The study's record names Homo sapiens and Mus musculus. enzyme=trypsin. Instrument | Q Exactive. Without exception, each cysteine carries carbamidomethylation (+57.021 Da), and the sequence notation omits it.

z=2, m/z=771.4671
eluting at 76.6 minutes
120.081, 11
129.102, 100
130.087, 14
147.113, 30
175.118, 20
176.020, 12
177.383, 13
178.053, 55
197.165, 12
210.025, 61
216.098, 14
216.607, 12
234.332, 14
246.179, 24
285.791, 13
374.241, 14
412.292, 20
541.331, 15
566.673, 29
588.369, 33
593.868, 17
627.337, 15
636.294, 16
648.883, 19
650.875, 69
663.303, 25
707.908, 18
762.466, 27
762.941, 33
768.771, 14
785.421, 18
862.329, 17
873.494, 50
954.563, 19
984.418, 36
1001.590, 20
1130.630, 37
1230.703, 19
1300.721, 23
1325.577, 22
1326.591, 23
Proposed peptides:
1. KLAVEKGIDLTQVK | 99%
Modifications: none
Molecular formula: C69H124N18O21
Error: +0.5 ppm
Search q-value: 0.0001
Protein: Dihydrolipoyllysine-residue acetyltransferase component of pyruvate dehydrogenase complex, mitochondrial (DLAT, P10515)
Organism: Homo sapiens
Neutral mass: 1540.920 Da
Marked peaks:
y1-18: 129.102
y12^2: 650.875
y8: 873.494
y10: 1130.630
prec-17^2: 762.941
y5: 588.369
y1: 147.113
prec-18^2: 762.466
y2: 246.179
y12: 1300.721
b4: 412.292
y9: 1001.590
b9: 954.563
b12^2: 648.883
b5: 541.331
y1-17: 130.087
y3: 374.241